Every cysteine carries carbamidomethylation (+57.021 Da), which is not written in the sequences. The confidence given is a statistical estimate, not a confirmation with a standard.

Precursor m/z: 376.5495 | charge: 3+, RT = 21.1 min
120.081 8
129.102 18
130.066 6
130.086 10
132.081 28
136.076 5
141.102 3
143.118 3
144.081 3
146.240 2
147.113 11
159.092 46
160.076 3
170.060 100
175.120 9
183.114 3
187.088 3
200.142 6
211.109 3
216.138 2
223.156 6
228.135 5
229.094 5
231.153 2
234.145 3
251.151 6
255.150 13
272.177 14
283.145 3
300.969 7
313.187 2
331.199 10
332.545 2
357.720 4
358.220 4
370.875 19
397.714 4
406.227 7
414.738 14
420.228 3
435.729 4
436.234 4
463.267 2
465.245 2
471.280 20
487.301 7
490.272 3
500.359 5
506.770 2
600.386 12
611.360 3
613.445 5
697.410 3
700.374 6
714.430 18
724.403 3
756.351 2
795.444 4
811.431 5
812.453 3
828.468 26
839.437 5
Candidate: WINNLRPSK - 0.99
Modified residues: none
Monoisotopic mass: 1126.6247 Da
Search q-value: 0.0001
Residues whose order the peaks leave open: none
Ions assigned: 147.113 [y1 +K] | 234.145 [y2 +S] | 331.199 [y3 +P] | 487.301 [y4 +R] | 600.386 [y5 +L] | 714.430 [y6 +N] | 357.720 [y6²⁺] | 828.468 [y7 +N] | 414.738 [y7²⁺] | 471.280 [y8²⁺ +I] | 129.102 [y1-H2O] | 130.086 [y1-NH3] | 216.138 [y2-H2O] | 313.187 [y3-H2O] | 697.410 [y6-NH3] | 406.227 [y7-NH3²⁺] | 272.177 [a2] | 370.875 [p-NH3³⁺] | 228.135 [internal IN] | 229.094 [internal NN] | 159.092 [W immonium]

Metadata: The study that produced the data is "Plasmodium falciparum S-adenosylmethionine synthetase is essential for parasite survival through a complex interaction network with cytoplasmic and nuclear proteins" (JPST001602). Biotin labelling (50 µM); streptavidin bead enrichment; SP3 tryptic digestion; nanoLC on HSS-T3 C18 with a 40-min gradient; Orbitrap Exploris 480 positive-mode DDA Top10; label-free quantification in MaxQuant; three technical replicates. Sample conditions: organism: Plasmodium falciparum; strain: NF54; extract: streptavidin pull-down of biotinylated proteins; method: nanoLC-MS/MS Orbitrap Exploris 480 DDA positive mode. The protease here was trypsin. Fragmentation used: HCD.